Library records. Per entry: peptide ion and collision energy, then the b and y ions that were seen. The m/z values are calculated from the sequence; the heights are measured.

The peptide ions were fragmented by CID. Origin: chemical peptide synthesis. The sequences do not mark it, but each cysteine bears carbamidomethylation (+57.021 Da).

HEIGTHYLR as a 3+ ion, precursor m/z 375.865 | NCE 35
- 175.119 [18] [y1]
- 219.111 [1] [b4^2+]
- 226.137 [2] [y3^2+]
- 267.109 [19] [b2]
- 288.203 [26] [y2]
- 294.666 [72] [y4^2+]
- 338.164 [37] [b6^2+]
- 345.190 [9] [y5^2+]
- 380.193 [2] [b3]
- 419.696 [9] [b7^2+]
- 430.243 [48] [y7^2+]
- 437.214 [4] [b4]
- 451.266 [100] [y3]
- 476.238 [13] [b8^2+]
- 494.764 [24] [y8^2+]
- 538.262 [19] [b5]
- 588.325 [10] [y4]
- 675.321 [4] [b6]
- 689.373 [1] [y5]
- 746.394 [5] [y6]
- 838.384 [1] [b7]

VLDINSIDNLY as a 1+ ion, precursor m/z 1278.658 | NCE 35
- 409.208 [1] [y3]
- 441.271 [1] [b4]
- 524.235 [1] [y4]
- 555.314 [3] [b5]
- 637.319 [1] [y5]
- 642.346 [5] [b6]
- 724.351 [2] [y6]
- 755.430 [8] [b7]
- 838.394 [4] [y7]
- 870.457 [8] [b8]
- 951.478 [2] [y8]
- 984.500 [16] [b9]
- 1066.505 [1] [y9]
- 1097.584 [100] [b10]
- 1179.589 [1] [y10]

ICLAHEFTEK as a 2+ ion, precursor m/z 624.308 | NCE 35
- 274.122 [30] [b2]
- 276.155 [4] [y2]
- 298.155 [1] [b5^2+]
- 327.161 [1] [y5^2+]
- 377.203 [7] [y3]
- 387.206 [17] [b3]
- 395.690 [4] [y6^2+]
- 431.209 [3] [y7^2+]
- 436.210 [1] [b7^2+]
- 458.243 [6] [b4]
- 487.751 [15] [y8^2+]
- 524.271 [20] [y4]
- 551.255 [3] [b9^2+]
- 567.766 [73] [y9^2+]
- 595.302 [15] [b5]
- 653.314 [22] [y5]
- 724.345 [13] [b6]
- 790.373 [60] [y6]
- 861.410 [71] [y7]
- 871.413 [12] [b7]
- 972.461 [8] [b8]
- 974.494 [100] [y8]
- 1101.503 [18] [b9]
- 1134.525 [5] [y9]

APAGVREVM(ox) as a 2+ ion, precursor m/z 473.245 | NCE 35
- 166.053 [9] [y1]
- 169.097 [9] [b2]
- 240.134 [7] [b3]
- 265.122 [3] [y2]
- 297.156 [3] [b4]
- 325.171 [1] [y5^2+]
- 341.188 [1] [b7^2+]
- 353.681 [1] [y6^2+]
- 389.200 [11] [y7^2+]
- 390.722 [5] [b8^2+]
- 394.164 [1] [y3]
- 396.224 [7] [b5]
- 437.726 [100] [y8^2+]
- 550.265 [17] [y4]
- 552.325 [2] [b6]
- 649.334 [7] [y5]
- 681.368 [4] [b7]
- 706.355 [25] [y6]
- 777.392 [35] [y7]
- 780.436 [22] [b8]
- 874.445 [1] [y8]

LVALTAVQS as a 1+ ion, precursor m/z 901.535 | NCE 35
- 284.197 [2] [b3]
- 333.177 [1] [y3]
- 397.281 [2] [b4]
- 404.214 [1] [y4]
- 498.329 [6] [b5]
- 505.262 [6] [y5]
- 569.366 [63] [b6]
- 618.346 [6] [y6]
- 668.434 [100] [b7]
- 689.383 [9] [y7]
- 788.451 [1] [y8]
- 796.493 [91] [b8]

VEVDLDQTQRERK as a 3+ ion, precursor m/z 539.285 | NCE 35
- 229.118 [10] [b2]
- 294.682 [1] [y4^2+]
- 303.214 [1] [y2]
- 328.187 [1] [b3]
- 358.712 [1] [y5^2+]
- 409.236 [1] [y6^2+]
- 432.257 [1] [y3]
- 443.214 [1] [b4]
- 473.265 [4] [y7^2+]
- 530.778 [5] [y8^2+]
- 556.298 [1] [b5]
- 587.320 [4] [y9^2+]
- 592.799 [1] [b10^2+]
- 644.834 [21] [y10^2+]
- 657.320 [1] [b11^2+]
- 671.325 [1] [b6]
- 694.368 [100] [y11^2+]
- 716.416 [1] [y5]
- 735.371 [1] [b12^2+]
- 758.889 [13] [y12^2+]
- 799.383 [1] [b7]
- 817.464 [1] [y6]
- 900.431 [1] [b8]
- 945.522 [1] [y7]
- 1313.633 [1] [b11]

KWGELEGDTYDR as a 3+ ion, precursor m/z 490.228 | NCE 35
- 158.094 [1] [b2^2+]
- 175.119 [7] [y1]
- 186.605 [2] [b3^2+]
- 227.108 [15] [y3^2+]
- 251.126 [1] [b4^2+]
- 277.632 [10] [y4^2+]
- 290.146 [23] [y2]
- 307.668 [6] [b5^2+]
- 315.182 [5] [b2]
- 335.146 [7] [y5^2+]
- 363.656 [27] [y6^2+]
- 372.190 [100] [b6^2+]
- 372.203 [100] [b3]
- 400.701 [22] [b7^2+]
- 428.178 [14] [y7^2+]
- 453.209 [69] [y3]
- 458.214 [60] [b8^2+]
- 501.246 [20] [b4]
- 508.738 [67] [b9^2+]
- 549.241 [2] [y9^2+]
- 554.257 [38] [y4]
- 577.752 [4] [y10^2+]
- 590.269 [6] [b10^2+]
- 614.330 [59] [b5]
- 647.783 [8] [b11^2+]
- 669.284 [22] [y5]
- 726.305 [49] [y6]
- 743.372 [74] [b6]
- 800.394 [7] [b7]
- 855.348 [2] [y7]
- 915.421 [6] [b8]
- 1016.468 [1] [b9]
- 1097.475 [1] [y9]

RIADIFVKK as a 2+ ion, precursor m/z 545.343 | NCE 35
- 261.176 [1] [y4^2+]
- 270.192 [1] [b2]
- 275.208 [12] [y2]
- 285.174 [1] [b5^2+]
- 341.230 [1] [b3]
- 374.276 [4] [y3]
- 375.231 [1] [y6^2+]
- 408.242 [1] [b7^2+]
- 456.257 [58] [b4]
- 467.292 [1] [y8^2+]
- 472.290 [2] [b8^2+]
- 521.345 [3] [y4]
- 569.341 [13] [b5]
- 634.429 [34] [y5]
- 716.409 [38] [b6]
- 749.456 [1] [y6]
- 815.477 [100] [b7]
- 820.493 [1] [y7]
- 933.577 [3] [y8]
- 943.572 [55] [b8]

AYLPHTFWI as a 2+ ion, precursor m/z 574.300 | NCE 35
- 235.108 [43] [b2]
- 318.181 [22] [y2]
- 342.179 [3] [b6^2+]
- 348.192 [24] [b3]
- 400.708 [1] [y6^2+]
- 445.245 [3] [b4]
- 457.250 [20] [y7^2+]
- 465.250 [4] [y3]
- 508.753 [94] [b8^2+]
- 538.782 [10] [y8^2+]
- 566.297 [4] [y4]
- 582.303 [3] [b5]
- 683.351 [5] [b6]
- 703.356 [3] [y5]
- 800.409 [100] [y6]
- 830.420 [33] [b7]
- 913.493 [70] [y7]
- 1016.499 [59] [b8]
- 1076.556 [1] [y8]

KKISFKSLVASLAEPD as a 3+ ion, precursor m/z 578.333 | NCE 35
- 229.160 [1] [b4^2+]
- 231.098 [100] [y2]
- 257.197 [1] [b2]
- 302.694 [1] [b5^2+]
- 360.140 [3] [y3]
- 366.742 [1] [b6^2+]
- 370.281 [1] [b3]
- 410.258 [1] [b7^2+]
- 431.177 [1] [y4]
- 457.313 [1] [b4]
- 466.800 [1] [b8^2+]
- 516.334 [9] [b9^2+]
- 544.261 [2] [y5]
- 551.853 [9] [b10^2+]
- 595.369 [5] [b11^2+]
- 604.382 [1] [b5]
- 631.293 [2] [y6]
- 638.843 [1] [y12^2+]
- 651.911 [15] [b12^2+]
- 682.359 [1] [y13^2+]
- 687.429 [48] [b13^2+]
- 702.330 [3] [y7]
- 732.477 [1] [b6]
- 738.901 [2] [y14^2+]
- 800.477 [3] [b15^2+]
- 801.399 [2] [y8]
- 802.948 [2] [y15^2+]
- 819.509 [1] [b7]
- 914.483 [1] [y9]
- 932.593 [1] [b8]
- 1001.515 [1] [y10]
- 1031.661 [1] [b9]
- 1102.698 [1] [b10]
- 1189.730 [1] [b11]
- 1276.678 [1] [y12]

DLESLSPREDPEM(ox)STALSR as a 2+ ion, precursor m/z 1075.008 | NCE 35
- 358.161 [1] [b3]
- 375.235 [1] [y3]
- 445.193 [1] [b4]
- 446.272 [1] [y4]
- 504.245 [1] [y9^2+]
- 547.320 [1] [y5]
- 558.277 [1] [b5]
- 561.758 [1] [y10^2+]
- 634.352 [1] [y6]
- 645.309 [1] [b6]
- 704.330 [1] [y12^2+]
- 742.362 [1] [b7]
- 752.857 [2] [y13^2+]
- 781.387 [3] [y7]
- 796.373 [1] [y14^2+]
- 852.915 [1] [y15^2+]
- 887.894 [2] [b16^2+]
- 896.431 [13] [y16^2+]
- 898.463 [2] [b8]
- 910.430 [1] [y8]
- 944.436 [24] [b17^2+]
- 960.952 [1] [y17^2+]
- 987.952 [1] [b18^2+]
- 1007.483 [65] [y9]
- 1017.494 [36] [y18^2+]
- 1027.505 [10] [b9]
- 1122.510 [1] [y10]
- 1142.532 [100] [b10]
- 1239.585 [1] [b11]
- 1251.552 [1] [y11]
- 1368.628 [4] [b12]
- 1407.653 [1] [y12]
- 1504.706 [1] [y13]
- 1515.663 [1] [b13]
- 1602.695 [1] [b14]
- 1703.743 [1] [b15]
- 1774.780 [1] [b16]
- 1887.864 [1] [b17]
- 1974.896 [1] [b18]

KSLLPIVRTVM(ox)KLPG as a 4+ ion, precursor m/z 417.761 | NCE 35
- 165.113 [1] [b3^2+]
- 173.092 [4] [y2]
- 207.639 [2] [y4^2+]
- 216.134 [1] [b2]
- 221.655 [1] [b4^2+]
- 270.181 [10] [b5^2+]
- 281.157 [1] [y5^2+]
- 286.176 [1] [y3]
- 303.208 [1] [b8^3+]
- 326.723 [2] [b6^2+]
- 329.218 [7] [b3]
- 339.536 [5] [y9^3+]
- 376.257 [1] [b7^2+]
- 381.215 [2] [y7^2+]
- 409.581 [100] [y11^3+]
- 442.302 [29] [b4]
- 447.276 [2] [y12^3+]
- 454.308 [1] [b8^2+]
- 459.266 [5] [y8^2+]
- 461.623 [1] [b12^3+]
- 484.971 [1] [y13^3+]
- 499.318 [1] [b13^3+]
- 504.832 [1] [b9^2+]
- 508.800 [77] [y9^2+]
- 513.981 [2] [y14^3+]
- 531.669 [1] [b14^3+]
- 539.355 [14] [b5]
- 554.366 [1] [b10^2+]
- 561.307 [1] [y5]
- 565.342 [25] [y10^2+]
- 613.868 [19] [y11^2+]
- 627.884 [1] [b11^2+]
- 652.439 [2] [b6]
- 660.375 [1] [y6]
- 670.410 [1] [y12^2+]
- 748.473 [1] [b13^2+]
- 761.423 [1] [y7]
- 770.468 [1] [y14^2+]

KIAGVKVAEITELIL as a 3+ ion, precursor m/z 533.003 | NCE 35
- 157.115 [1] [b3^2+]
- 235.160 [1] [b5^2+]
- 242.186 [1] [b2]
- 245.186 [2] [y2]
- 299.208 [1] [b6^2+]
- 313.223 [1] [b3]
- 358.270 [1] [y3]
- 370.245 [1] [b4]
- 384.261 [1] [b8^2+]
- 469.313 [1] [b5]
- 487.313 [1] [y4]
- 505.324 [3] [b10^2+]
- 555.848 [1] [b11^2+]
- 588.360 [1] [y5]
- 597.408 [1] [b6]
- 614.382 [1] [y11^2+]
- 620.369 [3] [b12^2+]
- 676.911 [33] [b13^2+]
- 696.477 [1] [b7]
- 701.444 [1] [y6]
- 733.453 [100] [b14^2+]
- 734.953 [31] [y14^2+]
- 767.514 [1] [b8]
- 830.487 [1] [y7]
- 896.556 [1] [b9]
- 901.524 [1] [y8]
- 1000.592 [1] [y9]
- 1009.640 [1] [b10]
- 1110.688 [1] [b11]
- 1227.756 [1] [y11]
- 1355.814 [1] [y13]